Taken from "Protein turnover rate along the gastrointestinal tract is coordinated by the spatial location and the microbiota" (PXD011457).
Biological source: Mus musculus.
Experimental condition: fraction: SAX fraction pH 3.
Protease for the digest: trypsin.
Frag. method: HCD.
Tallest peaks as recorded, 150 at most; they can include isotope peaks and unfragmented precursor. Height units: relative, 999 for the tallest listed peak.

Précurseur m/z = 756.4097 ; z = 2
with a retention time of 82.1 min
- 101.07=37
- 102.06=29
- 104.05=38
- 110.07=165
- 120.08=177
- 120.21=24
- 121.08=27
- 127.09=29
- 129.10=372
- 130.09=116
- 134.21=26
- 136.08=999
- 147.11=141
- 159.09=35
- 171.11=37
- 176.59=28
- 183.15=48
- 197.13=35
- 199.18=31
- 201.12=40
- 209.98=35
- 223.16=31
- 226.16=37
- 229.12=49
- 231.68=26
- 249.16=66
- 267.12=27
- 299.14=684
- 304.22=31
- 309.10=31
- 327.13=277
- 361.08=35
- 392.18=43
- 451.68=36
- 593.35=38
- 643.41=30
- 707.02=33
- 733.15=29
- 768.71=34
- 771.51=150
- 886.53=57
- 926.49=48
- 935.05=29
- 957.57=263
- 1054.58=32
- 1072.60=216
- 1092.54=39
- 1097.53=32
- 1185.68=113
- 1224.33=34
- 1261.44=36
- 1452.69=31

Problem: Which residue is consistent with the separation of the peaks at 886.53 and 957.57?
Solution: For a gap of 71.04, the match is alanine (A), with residue mass 71.04.

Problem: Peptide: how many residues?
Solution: 12 residues.

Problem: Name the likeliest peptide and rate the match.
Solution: YYIDADLLREIK
Probability correct: 0.99

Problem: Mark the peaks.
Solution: imm E 102.06; y1-18 129.10; y1-17 130.09; imm Y 136.08; y1 147.11; int. ID-28 201.12; int. ID 229.12; a2 299.14; b2 327.13; int. YID 392.18; y10^2+ 593.35; y6 771.51; y7 886.53; y8 957.57; y9-18 1054.58; y9 1072.60; y10 1185.68

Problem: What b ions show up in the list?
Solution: b2.

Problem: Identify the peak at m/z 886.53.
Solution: Ion: y7. m/z: 886.53. Corresponds to the last 7 residues (DLLREIK), charge 1+.

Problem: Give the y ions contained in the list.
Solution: y1, y6, y7, y8, y9 and y10.